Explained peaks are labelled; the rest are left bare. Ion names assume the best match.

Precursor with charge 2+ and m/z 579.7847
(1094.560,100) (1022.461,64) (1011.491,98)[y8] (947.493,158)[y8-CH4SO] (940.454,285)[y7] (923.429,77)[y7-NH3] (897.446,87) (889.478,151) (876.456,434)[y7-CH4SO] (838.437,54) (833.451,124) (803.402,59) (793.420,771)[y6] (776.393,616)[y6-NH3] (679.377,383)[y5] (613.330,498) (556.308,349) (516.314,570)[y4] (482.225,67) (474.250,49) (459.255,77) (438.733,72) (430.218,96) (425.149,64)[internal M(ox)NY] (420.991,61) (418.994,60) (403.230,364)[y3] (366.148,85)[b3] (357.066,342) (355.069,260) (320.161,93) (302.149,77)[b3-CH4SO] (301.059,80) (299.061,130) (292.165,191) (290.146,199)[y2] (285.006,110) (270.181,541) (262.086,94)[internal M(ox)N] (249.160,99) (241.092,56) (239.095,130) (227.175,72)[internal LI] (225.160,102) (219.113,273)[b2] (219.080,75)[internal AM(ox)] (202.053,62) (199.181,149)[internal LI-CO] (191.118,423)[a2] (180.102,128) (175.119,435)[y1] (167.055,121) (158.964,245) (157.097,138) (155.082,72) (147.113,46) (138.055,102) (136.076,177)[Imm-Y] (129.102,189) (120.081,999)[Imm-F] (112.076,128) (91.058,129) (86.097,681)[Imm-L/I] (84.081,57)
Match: FAM(ox)NYLIDR [99%]
PTMs: oxidation on M3
Calculated mass: 1157.5539 Da
Bond coverage: 8 of 8
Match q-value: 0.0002
Species: Nitrososphaera viennensis

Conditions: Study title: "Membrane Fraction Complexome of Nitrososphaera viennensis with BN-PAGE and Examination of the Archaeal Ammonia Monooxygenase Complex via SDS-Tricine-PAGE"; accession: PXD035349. Species: Nitrososphaera viennensis EN76. Recorded for this sample: strain: EN76; material: membrane fraction; medium: freshwater medium with ammonium chloride and pyruvate; setting: continuous bioreactor culture; extract: n-dodecyl-beta-D-maltoside solubilised membrane proteins, gel bands. Digestion enzyme: trypsin. Spectra from Q Exactive HF. Charge deconvolution was applied to those fragments whose charge was readable.